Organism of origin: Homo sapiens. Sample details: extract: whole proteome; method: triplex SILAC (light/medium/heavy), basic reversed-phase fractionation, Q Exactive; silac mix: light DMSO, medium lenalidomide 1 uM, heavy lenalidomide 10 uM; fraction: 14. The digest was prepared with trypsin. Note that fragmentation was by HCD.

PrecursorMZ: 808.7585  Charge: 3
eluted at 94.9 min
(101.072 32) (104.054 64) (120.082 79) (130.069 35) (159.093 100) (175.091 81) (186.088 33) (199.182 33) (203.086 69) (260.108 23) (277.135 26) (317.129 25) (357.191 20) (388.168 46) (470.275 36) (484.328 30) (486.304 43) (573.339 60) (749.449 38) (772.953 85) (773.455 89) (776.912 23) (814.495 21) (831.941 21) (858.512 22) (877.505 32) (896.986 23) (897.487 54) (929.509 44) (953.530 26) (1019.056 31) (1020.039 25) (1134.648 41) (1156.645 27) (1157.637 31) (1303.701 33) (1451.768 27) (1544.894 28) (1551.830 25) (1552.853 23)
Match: MAGQMLLQTFFNIDQISPNKK
Estimated confidence: near certain, 99%
Alternative assignments: none
Modifications: none
Elemental formula: C108H174N28O31S2
Calculated monoisotopic mass: 2423.2341 Da
Intensity explained: 49%
Source protein: Caspase-4 (CASP4, P49662)
Location: 67-87
Neutral mass: 2423.254 Da
Peak labels: 101.072 [Q immonium], 104.054 [M immonium], 120.082 [F immonium], 175.091 [a2], 186.088 [internal GQ], 203.086 [b2], 260.108 [b3], 317.129 [internal GQM], 388.168 [b4], 486.304 [y4], 573.339 [y5], 831.941 [y14-NH3²⁺], 896.986 [y15²⁺], 929.509 [y8], 953.530 [y16²⁺], 1019.056 [y17²⁺], 1156.645 [y10], 1303.701 [y11], 1551.830 [y13]